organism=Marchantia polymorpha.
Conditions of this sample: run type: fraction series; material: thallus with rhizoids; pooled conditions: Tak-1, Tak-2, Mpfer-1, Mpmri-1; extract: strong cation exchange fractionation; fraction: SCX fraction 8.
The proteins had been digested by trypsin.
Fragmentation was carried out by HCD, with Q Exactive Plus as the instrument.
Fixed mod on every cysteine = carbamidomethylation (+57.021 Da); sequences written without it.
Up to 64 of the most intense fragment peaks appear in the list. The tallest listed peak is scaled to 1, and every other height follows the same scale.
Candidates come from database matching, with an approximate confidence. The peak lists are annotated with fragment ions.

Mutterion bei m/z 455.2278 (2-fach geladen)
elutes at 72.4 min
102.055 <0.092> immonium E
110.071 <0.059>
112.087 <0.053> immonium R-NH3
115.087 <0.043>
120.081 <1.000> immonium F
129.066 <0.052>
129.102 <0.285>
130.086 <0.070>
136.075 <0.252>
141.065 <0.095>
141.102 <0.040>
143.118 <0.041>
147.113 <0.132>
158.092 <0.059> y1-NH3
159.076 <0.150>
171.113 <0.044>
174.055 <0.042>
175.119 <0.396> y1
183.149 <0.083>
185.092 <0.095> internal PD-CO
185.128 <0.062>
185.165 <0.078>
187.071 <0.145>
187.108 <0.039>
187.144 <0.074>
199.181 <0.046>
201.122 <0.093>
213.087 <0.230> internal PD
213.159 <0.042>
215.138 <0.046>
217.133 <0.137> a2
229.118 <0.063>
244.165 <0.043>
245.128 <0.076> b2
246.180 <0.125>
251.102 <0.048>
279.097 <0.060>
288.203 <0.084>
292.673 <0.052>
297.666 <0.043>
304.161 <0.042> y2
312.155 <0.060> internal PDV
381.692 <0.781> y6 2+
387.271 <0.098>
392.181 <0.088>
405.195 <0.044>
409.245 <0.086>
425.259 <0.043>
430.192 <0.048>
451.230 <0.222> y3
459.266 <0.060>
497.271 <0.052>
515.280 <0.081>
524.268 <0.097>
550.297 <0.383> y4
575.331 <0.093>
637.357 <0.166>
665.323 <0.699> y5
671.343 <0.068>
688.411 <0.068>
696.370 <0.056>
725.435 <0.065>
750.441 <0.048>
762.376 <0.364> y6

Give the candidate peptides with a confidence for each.
FPDVFER, probability 99%
Looks chimeric with: LKDASPLLDYVK, charge 3, m/z 454.59; its peaks: 147.11: y1, 246.18: y2, 409.25: y3, 515.28: b5, 524.27: y4, 637.36: y5, 750.44: y6